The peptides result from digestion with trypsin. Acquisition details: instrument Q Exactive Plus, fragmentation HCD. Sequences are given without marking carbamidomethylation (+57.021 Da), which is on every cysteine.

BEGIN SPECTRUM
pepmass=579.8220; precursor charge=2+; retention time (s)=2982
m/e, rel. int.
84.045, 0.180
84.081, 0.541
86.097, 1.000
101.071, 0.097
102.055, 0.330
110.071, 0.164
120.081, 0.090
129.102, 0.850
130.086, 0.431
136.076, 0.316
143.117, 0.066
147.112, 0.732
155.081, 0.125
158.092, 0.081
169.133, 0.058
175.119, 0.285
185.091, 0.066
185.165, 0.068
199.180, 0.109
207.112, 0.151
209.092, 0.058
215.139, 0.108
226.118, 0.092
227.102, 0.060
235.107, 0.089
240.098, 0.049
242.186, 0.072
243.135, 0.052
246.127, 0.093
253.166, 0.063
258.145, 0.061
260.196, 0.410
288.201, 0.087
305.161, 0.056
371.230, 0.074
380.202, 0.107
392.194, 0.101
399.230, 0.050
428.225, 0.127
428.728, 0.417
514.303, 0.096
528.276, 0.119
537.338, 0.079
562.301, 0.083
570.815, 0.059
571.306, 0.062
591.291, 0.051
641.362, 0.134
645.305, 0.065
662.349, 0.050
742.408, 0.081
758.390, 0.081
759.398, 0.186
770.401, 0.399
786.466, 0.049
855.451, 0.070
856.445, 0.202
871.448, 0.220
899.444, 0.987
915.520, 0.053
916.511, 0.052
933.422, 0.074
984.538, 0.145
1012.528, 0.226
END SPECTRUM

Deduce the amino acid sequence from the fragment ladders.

Charge 2+ and m/z 579.8220 put the neutral mass of the precursor at 1157.629 Da.

Here is the b series, read from the N-terminus and starting from a proton (1.007):
b? 399.230: +398.223 = a gap of unknown composition
b? 528.276: +129.046 = E
b? 641.362: +113.086 = L/I
b? 770.401: +129.039 = E
b? 899.444: +129.043 = E
b? 1012.528: +113.084 = L/I
Step from the final b ion to the whole peptide (MH+ - H2O): 128.10 = K

So far the sequence reads [398.223]ELEELK, with masses in place of the unread parts. L is written for L/I.

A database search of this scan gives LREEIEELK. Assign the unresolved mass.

398.223 Da is LRE, whose residues add up to 398.228.
Its calculated mass is 1157.629 Da, and the precursor gives 1157.629.

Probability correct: 99%
Assigned peaks: imm(E-H2O) = 84.045; imm(K-NH3) = 84.081; imm(L/I) = 86.097; imm(E) = 102.055; y1-H2O = 129.102; y1-NH3 = 130.086; y1 = 147.112; internal EI-CO = 215.139; y2-H2O = 242.186; internal EI = 243.135; b2-NH3 = 253.166; y2 = 260.196; y3-H2O = 371.230; b3 = 399.230; b4 = 528.276; p-H2O^2 = 570.815; p-NH3^2 = 571.306; b5 = 641.362; a6 = 742.408; b6 = 770.401; a7 = 871.448; b7 = 899.444; a8 = 984.538; b8 = 1012.528